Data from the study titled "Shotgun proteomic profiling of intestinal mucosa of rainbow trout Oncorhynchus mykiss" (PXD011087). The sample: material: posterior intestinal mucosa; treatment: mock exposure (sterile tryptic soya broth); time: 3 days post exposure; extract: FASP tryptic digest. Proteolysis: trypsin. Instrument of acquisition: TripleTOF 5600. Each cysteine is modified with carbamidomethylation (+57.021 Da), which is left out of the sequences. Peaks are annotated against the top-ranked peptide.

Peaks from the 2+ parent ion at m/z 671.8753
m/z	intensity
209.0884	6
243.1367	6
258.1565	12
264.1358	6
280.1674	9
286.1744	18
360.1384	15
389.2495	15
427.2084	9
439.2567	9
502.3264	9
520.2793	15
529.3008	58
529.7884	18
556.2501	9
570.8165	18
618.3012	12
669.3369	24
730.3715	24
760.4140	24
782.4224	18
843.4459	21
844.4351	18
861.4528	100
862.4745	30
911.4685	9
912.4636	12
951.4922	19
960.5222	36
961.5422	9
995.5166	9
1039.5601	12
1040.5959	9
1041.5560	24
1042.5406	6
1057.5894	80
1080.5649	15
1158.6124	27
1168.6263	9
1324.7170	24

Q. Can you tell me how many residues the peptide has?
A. It has 12 residues.

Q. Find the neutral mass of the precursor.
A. A neutral mass of 1341.736 Da follows from (m/z − 1.00728) × 2.

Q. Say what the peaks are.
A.
ion	m/z
y4	502.3264
y6 +EE	760.4140
y7 +T	861.4528
y8 +V	960.5222
y9 +P	1057.5894
y9^2+	529.3008
y10 +T	1158.6124
b3 +LAT	286.1744
y7-18	843.4459
y7-17	844.4351
y9-18	1039.5601
y9-18^2+	520.2793
y10-18^2+	570.8165
internal-EL	243.1367
internal-TEE	360.1384

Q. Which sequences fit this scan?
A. LATPVTEELLEK (0.99)

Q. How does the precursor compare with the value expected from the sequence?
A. Computed m/z 671.8769, giving -2.3 ppm error.